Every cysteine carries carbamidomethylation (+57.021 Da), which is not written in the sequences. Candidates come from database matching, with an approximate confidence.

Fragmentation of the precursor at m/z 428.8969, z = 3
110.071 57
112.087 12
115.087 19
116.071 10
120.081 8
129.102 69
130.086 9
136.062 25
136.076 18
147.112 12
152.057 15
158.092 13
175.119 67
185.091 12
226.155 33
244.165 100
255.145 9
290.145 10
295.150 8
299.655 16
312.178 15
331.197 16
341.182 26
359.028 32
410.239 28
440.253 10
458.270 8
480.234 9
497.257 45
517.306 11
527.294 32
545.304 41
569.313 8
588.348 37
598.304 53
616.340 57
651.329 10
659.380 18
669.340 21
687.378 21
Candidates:
* RISTSAATGQHR - 99%
Molecular formula: C51H89N21O18
Monoisotopic mass: 1283.6694 Da
Precursor mass error: -0.4 ppm
Explained intensity: 54%
From protein: Woronin body major protein (hex-1, P87252)
Protein's organism: Neurospora crassa
Measured neutral mass: 1283.669 Da
Assigned peaks:
175.12: y1
312.18: y2
497.26: y4
598.30: y5
299.66: y5(2+)
669.34: y6
458.27: b4
545.30: b5
616.34: b6
687.38: b7
158.09: y1-17
295.15: y2-17
480.23: y4-17
651.33: y6-18
527.29: b5-18
517.31: a5
588.35: a6
659.38: a7
110.07: imm H
112.09: imm R-17

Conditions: Material from Neurospora crassa was analysed. Experimental condition: strain: FGSC 2489; genotype: wild type; medium: Vogel's salts, pre-grown on 2% sucrose; treatment: glucomannodextrins; dose: 2 mM; time: 2 minute. Peptides were generated by digestion with trypsin. The experiment used Q Exactive as its mass spectrometer.